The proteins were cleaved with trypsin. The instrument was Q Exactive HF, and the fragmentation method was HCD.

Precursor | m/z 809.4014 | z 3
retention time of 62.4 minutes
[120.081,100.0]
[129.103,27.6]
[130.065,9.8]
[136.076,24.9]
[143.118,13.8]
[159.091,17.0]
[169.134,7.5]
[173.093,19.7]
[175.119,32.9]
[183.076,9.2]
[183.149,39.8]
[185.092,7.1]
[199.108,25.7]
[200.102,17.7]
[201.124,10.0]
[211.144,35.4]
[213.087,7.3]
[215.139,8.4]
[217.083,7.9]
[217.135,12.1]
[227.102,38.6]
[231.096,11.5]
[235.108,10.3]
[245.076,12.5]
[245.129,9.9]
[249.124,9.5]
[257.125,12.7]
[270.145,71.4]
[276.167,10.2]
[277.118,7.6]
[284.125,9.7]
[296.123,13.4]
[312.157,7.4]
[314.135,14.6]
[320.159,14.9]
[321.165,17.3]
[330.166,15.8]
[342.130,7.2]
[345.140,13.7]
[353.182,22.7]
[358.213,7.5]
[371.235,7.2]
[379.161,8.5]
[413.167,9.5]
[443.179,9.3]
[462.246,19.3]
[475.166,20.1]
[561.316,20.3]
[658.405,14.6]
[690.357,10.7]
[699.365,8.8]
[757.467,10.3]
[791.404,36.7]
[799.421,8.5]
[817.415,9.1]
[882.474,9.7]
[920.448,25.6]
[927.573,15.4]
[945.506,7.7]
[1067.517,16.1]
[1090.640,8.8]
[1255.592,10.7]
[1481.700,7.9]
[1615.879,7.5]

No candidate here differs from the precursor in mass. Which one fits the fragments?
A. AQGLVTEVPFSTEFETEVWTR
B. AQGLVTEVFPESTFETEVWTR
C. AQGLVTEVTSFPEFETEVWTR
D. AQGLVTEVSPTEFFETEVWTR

Option B, AQGLVTEVFPESTFETEVWTR. Matching the b and y ions to the spectrum gives 11 for A, 14 for B, 11 for C and 11 for D.

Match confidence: 99%
Ions assigned:
120.081	imm F
791.404	y6
175.119	y1
920.448	y7
353.182	b4-NH3
561.316	y4
462.246	y3
200.102	b2
159.091	imm W
1067.517	y8
330.166	internal-VTE
314.135	internal-PES
296.123	internal-PES-H2O
257.125	b3
1255.592	y10
690.357	y5
276.167	y2
183.076	b2-NH3
699.365	b7
1481.700	y12
945.506	b9
312.157	internal-VTE-H2O